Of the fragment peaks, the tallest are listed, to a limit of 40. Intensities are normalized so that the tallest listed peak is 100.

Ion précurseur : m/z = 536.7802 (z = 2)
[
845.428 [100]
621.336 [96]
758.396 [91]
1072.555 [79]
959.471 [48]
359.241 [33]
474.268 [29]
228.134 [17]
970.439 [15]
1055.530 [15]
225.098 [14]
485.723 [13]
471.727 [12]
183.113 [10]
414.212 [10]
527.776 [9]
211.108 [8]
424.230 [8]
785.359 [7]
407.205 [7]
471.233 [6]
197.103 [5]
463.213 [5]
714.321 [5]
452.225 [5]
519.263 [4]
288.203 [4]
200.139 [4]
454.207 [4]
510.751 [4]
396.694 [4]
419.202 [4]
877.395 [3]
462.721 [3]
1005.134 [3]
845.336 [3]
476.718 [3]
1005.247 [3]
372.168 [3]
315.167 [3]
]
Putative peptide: LNSHFDALR, very high
PTMs: none
Theoretical neutral mass: 1071.5461 Da
Precursor mass error: -0.3 ppm
Intensity explained: 85%
Cleavages seen: 7 of 8
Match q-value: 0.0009
From protein: Nucleoporin NSP1 (NSP1, P14907)
Location: 797-805
Peptide ends: one end was not made by the enzyme
What each peak is:
[
845.428 [100] y7
621.336 [96] y5
758.396 [91] y6
1072.555 [79] precursor
959.471 [48] y8
359.241 [33] y3
474.268 [29] y4
228.134 [17] b2
970.439 [15] none
1055.530 [15] none
225.098 [14] int. SH
485.723 [13] none
471.727 [12] y8-NH3^2
183.113 [10] none
414.212 [10] y7-H2O^2
527.776 [9] precursor-H2O^2
211.108 [8] b2-NH3
424.230 [8] a4
785.359 [7] b7
407.205 [7] none
471.233 [6] y8-H2O^2
197.103 [5] int. SH-CO
463.213 [5] none
714.321 [5] b6
452.225 [5] b4
519.263 [4] none
288.203 [4] y2
200.139 [4] a2
454.207 [4] none
510.751 [4] none
396.694 [4] none
419.202 [4] none
877.395 [3] none
462.721 [3] none
1005.134 [3] none
845.336 [3] none
476.718 [3] none
1005.247 [3] none
372.168 [3] int. SHF
315.167 [3] b3
]

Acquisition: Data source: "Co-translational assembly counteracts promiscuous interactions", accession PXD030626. The sample is from Saccharomyces cerevisiae. Sample details: material: affinity pull-down eluate. Proteolytic enzyme: trypsin. Recorded on Orbitrap Fusion Lumos. Fragment m/z values are singly charged equivalents where a charge could be assigned, and as recorded otherwise.